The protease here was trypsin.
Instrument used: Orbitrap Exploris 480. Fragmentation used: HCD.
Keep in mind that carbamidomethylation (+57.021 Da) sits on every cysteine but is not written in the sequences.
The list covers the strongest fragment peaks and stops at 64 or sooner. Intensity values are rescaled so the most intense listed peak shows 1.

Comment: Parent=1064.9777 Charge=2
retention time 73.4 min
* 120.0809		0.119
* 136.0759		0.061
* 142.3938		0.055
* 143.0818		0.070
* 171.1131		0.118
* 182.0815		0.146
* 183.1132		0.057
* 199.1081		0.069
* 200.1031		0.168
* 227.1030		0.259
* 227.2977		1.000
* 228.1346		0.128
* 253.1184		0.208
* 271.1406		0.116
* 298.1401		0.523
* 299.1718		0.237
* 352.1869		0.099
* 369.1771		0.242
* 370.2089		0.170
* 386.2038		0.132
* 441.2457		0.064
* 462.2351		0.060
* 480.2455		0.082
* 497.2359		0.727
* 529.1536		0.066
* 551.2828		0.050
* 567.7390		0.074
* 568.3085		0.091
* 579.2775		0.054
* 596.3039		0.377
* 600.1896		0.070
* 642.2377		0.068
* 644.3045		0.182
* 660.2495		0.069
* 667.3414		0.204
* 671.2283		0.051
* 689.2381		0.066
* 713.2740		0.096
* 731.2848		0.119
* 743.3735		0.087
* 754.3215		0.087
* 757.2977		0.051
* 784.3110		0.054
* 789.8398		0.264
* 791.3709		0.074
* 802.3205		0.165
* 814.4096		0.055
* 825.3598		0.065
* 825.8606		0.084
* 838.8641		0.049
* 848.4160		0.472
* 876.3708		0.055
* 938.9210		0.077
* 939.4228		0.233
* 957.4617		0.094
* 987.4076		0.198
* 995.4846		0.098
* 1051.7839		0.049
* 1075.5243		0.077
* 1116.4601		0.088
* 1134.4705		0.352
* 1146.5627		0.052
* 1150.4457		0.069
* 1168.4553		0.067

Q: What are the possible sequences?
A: LSGGDDDAAGQFFPEAAQVAY - 99%

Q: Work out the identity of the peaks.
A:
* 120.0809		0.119 [Imm-F]
* 136.0759		0.061 [Imm-Y]
* 142.3938		0.055 [?]
* 143.0818		0.070 [?]
* 171.1131		0.118 [?]
* 182.0815		0.146 [y1+]
* 183.1132		0.057 [b2-H2O+]
* 199.1081		0.069 [?]
* 200.1031		0.168 [AAG internal]
* 227.1030		0.259 [?]
* 227.2977		1.000 [?]
* 228.1346		0.128 [?]
* 253.1184		0.208 [y2+]
* 271.1406		0.116 [AAQ internal]
* 298.1401		0.523 [PEA internal]
* 299.1718		0.237 [AQV internal]
* 352.1869		0.099 [y3+]
* 369.1771		0.242 [PEAA internal]
* 370.2089		0.170 [AAQV internal]
* 386.2038		0.132 [?]
* 441.2457		0.064 [?]
* 462.2351		0.060 [y4-H2O+]
* 480.2455		0.082 [y4+]
* 497.2359		0.727 [PEAAQ internal]
* 529.1536		0.066 [?]
* 551.2828		0.050 [y5+]
* 567.7390		0.074 [?]
* 568.3085		0.091 [?]
* 579.2775		0.054 [?]
* 596.3039		0.377 [PEAAQV internal]
* 600.1896		0.070 [?]
* 642.2377		0.068 [b7-H2O+]
* 644.3045		0.182 [?]
* 660.2495		0.069 [b7+]
* 667.3414		0.204 [?]
* 671.2283		0.051 [?]
* 689.2381		0.066 [?]
* 713.2740		0.096 [b8-H2O+]
* 731.2848		0.119 [b8+]
* 743.3735		0.087 [?]
* 754.3215		0.087 [?]
* 757.2977		0.051 [?]
* 784.3110		0.054 [b9-H2O+]
* 789.8398		0.264 [?]
* 791.3709		0.074 [?]
* 802.3205		0.165 [b9+]
* 814.4096		0.055 [?]
* 825.3598		0.065 [?]
* 825.8606		0.084 [?]
* 838.8641		0.049 [?]
* 848.4160		0.472 [y8+]
* 876.3708		0.055 [?]
* 938.9210		0.077 [?]
* 939.4228		0.233 [?]
* 957.4617		0.094 [?]
* 987.4076		0.198 [b11+]
* 995.4846		0.098 [y9+]
* 1051.7839		0.049 [?]
* 1075.5243		0.077 [?]
* 1116.4601		0.088 [b12-H2O+]
* 1134.4705		0.352 [b12+]
* 1146.5627		0.052 [?]
* 1150.4457		0.069 [?]
* 1168.4553		0.067 [?]

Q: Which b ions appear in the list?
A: b7, b8, b9, b11 and b12.

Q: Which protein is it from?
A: Annexin A6 (ANXA6, P08133), residues 320 to 340.

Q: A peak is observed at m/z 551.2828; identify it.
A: The annotation at m/z 551.2828 is y5+, which stands for the last 5 residues (AQVAY), charge 1+.

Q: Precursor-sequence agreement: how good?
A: The calculated m/z comes out at 1064.9765, for an error of +1.1 ppm.